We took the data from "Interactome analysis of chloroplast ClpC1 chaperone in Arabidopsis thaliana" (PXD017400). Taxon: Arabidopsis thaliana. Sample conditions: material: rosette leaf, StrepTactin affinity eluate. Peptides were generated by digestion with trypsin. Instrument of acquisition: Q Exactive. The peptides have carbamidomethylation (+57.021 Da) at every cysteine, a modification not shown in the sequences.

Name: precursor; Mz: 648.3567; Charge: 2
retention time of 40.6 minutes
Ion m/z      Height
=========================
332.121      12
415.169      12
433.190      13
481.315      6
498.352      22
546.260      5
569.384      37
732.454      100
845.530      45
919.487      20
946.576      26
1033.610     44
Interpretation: DFSTLYAPLIR
P(correct): 0.99
Other contenders: none
Modifications: none
Molecular formula: C61H94N14O17
Monoisotopic mass: 1294.6921 Da
Error: +5.2 ppm
Matched intensity: 77%
Measured neutral mass: 1294.699 Da
Cleavage: one end was not made by the enzyme
Peak assignments: y5 (569.38) | y6 (732.45) | y7 (845.53) | y8 (946.58) | y9 (1033.61) | y4-NH3 (481.32) | b5-H2O (546.26)